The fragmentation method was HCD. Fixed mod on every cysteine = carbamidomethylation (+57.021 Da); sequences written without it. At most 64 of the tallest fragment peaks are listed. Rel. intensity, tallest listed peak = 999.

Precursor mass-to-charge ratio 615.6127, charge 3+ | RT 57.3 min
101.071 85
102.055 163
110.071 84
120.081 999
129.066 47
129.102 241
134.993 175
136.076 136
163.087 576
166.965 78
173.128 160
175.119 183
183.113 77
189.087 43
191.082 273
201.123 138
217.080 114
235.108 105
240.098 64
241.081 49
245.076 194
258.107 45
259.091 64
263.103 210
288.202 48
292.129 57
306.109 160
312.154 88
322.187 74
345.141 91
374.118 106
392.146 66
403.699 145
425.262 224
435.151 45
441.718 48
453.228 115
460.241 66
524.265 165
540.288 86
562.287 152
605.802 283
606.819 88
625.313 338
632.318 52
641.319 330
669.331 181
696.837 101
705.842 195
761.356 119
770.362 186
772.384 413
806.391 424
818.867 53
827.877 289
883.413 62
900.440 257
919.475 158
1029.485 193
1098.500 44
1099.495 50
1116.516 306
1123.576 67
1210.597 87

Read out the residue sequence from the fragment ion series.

The precursor m/z of 615.6127 at charge 3+ translates to a neutral mass of 1843.816 Da.

From the C-terminus, the y series, with water plus one proton (19.018) as its origin:
y1 175.119: +156.101 = R
y2 288.202: +113.083 = L/I
y3 425.262: +137.060 = H
y4 540.288: +115.026 = D
y5 669.331: +129.043 = E
y6 806.391: +137.060 = H
y7 919.475: +113.084 = L/I
y ion 1210.597: +291.122 = a gap (could be Q + Y, in either order)
MH+ minus the last y ion: 634.23 = a stretch of undetermined residues

With a proton (1.007) as the starting point, the b ladder from the N-terminus reads:
b1 191.082: +190.075 = F with the terminal +43.01
b2 306.109: +115.027 = D
b3 435.151: +129.042 = E

From b 435.151, y 1210.597 and the neutral mass: 200.08 = a gap (could be A + E, in either order)

Putting the steps together: (+43.01)-FDE<gap 200.08><gap 291.122>LHEDHLR. This is not a full sequence. I and L are not distinguished.

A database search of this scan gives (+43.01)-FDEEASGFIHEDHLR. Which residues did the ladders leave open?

200.08: EA, 200.080 by calculation
291.122: SGF, 291.122 by calculation
The whole peptide comes to 1843.813 Da, against 1843.816 measured.

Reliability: almost certain, 99%
Fragment ions: 175.119 -> y1; 288.202 -> y2; 425.262 -> y3; 540.288 -> y4; 669.331 -> y5; 806.391 -> y6; 403.699 -> y6 2+; 919.475 -> y7; 460.241 -> y7 2+; 562.287 -> y9 2+; 1210.597 -> y10; 605.802 -> y10 2+; 641.319 -> y11 2+; 705.842 -> y12 2+; 770.362 -> y13 2+; 827.877 -> y14 2+; 191.082 -> b1; 306.109 -> b2; 435.151 -> b3; 632.318 -> y11-H2O 2+; 696.837 -> y12-H2O 2+; 761.356 -> y13-H2O 2+; 818.867 -> y14-H2O 2+; 163.087 -> a1; 217.080 -> DE-CO internal; 241.081 -> EE-H2O internal; 245.076 -> DE internal; 259.091 -> EE internal; 292.129 -> SGF internal; 345.141 -> EASG internal; 374.118 -> DEE internal; 102.055 -> immonium E; 110.071 -> immonium H; 120.081 -> immonium F